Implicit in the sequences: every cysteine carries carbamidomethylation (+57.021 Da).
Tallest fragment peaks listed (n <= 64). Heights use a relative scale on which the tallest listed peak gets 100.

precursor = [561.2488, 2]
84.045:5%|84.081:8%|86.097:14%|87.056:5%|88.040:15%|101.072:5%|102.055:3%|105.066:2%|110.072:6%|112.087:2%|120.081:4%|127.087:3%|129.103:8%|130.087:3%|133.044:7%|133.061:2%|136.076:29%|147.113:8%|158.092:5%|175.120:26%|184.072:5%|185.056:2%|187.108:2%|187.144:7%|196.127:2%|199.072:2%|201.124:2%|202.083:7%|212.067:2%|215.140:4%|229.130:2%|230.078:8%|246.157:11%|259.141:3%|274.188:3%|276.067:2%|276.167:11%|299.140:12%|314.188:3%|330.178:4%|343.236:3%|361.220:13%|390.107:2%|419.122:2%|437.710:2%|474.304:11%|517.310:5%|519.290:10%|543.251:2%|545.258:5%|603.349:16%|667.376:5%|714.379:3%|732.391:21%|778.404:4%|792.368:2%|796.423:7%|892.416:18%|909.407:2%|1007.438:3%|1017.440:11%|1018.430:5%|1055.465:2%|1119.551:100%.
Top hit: NDCEELSVR
Probability: 0.99
Modifications: only the fixed ones
Molecular formula: C43H72N14O19S
Theoretical neutral mass: 1120.4819 Da
Mass error: +1.0 ppm
Share of listed intensity explained: 37%
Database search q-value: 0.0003
Protein match: Phosphomethylpyrimidine synthase (thiC, A0A7H8UB75)
Location: 105-113
Species: Enterobacter cloacae
Neutral mass: 1120.483 Da
Order not shown by the fragments: N1-D2
Matched peaks:
84.045 Imm-E-18
86.097 Imm-L/I
87.056 a1
88.040 Imm-D
102.055 Imm-E
112.087 Imm-R-17
133.044 Imm-C(cam)
158.092 y1-17
175.120 y1
202.083 a2
212.067 b2-18
230.078 b2
274.188 y2
361.220 y3
390.107 b3
419.122 int(CEE)
437.710 y7-18^2
474.304 y4
603.349 y5
714.379 y6-18
732.391 y6
892.416 y7

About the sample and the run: The sample analysed here came from Enterobacter cloacae. Recorded for this sample: strain: ATCC 23355; material: cell lysate; extract: streptavidin enrichment of click-labelled proteins. Protease: trypsin. The mass spectrometer was Q Exactive Plus. Note that fragments of known charge are reported as if singly charged.